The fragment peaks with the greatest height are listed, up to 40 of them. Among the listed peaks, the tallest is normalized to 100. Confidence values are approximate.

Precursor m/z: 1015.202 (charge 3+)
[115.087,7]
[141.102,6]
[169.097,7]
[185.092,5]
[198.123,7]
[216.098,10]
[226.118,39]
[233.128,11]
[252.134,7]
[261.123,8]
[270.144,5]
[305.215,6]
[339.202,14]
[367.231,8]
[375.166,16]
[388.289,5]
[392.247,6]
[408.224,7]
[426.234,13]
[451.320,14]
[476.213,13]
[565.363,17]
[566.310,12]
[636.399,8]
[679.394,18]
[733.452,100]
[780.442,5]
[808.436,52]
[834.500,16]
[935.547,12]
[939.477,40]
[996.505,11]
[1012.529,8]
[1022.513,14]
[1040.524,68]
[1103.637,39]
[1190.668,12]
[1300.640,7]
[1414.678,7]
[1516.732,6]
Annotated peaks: 451.320 -> y1 +K[TMTpro]; 565.363 -> y2 +N; 636.399 -> y3 +A; 733.452 -> y4 +P; 367.231 -> y4^2; 834.500 -> y5 +T; 935.547 -> y6 +T; 1103.637 -> y8 +PA; 1190.668 -> y9 +S; 392.247 -> b1 +[TMTpro]-S; 566.310 -> b3 +SS; 679.394 -> b4 +L; 808.436 -> b5 +E; 939.477 -> b6 +M; 1040.524 -> b7 +T; 1300.640 -> b9 +PY; 1414.678 -> b10 +N; 1022.513 -> b7-H2O; 780.442 -> a5; 1012.529 -> a7; 141.102 -> int PA-CO; 169.097 -> int PA; 185.092 -> int SP; 198.123 -> int PQ-CO; 216.098 -> int NT; 226.118 -> int PQ; 233.128 -> int PY-CO; 252.134 -> int PAT-H2O; 261.123 -> int PY; 270.144 -> int PAT; 339.202 -> int PQL; 375.166 -> int PYN; 426.234 -> int PQLS; 476.213 -> int TPYN; 305.215 -> intact tag
Rank 1: [TMTpro]-SSSLEMTPYNTPQLSPATTPANK[TMTpro] - 99%
Mods: a TMTpro tag on the N-terminus and a TMTpro tag on K23
Calculated mass: 3042.5829 Da
Intensity explained: 95%
Bond coverage: 16 of 22
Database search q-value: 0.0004
Source protein: GTPase-activating protein and VPS9 domain-containing protein 1 (GAPVD1, Q14C86)
Order taken from the database: P8-Y9, T11-L14, P16-A17

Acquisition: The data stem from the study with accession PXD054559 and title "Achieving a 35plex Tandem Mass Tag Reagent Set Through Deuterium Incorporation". Material from Homo sapiens was analysed. Sample conditions: material: cells. The protease here was trypsin. Fragmented by HCD.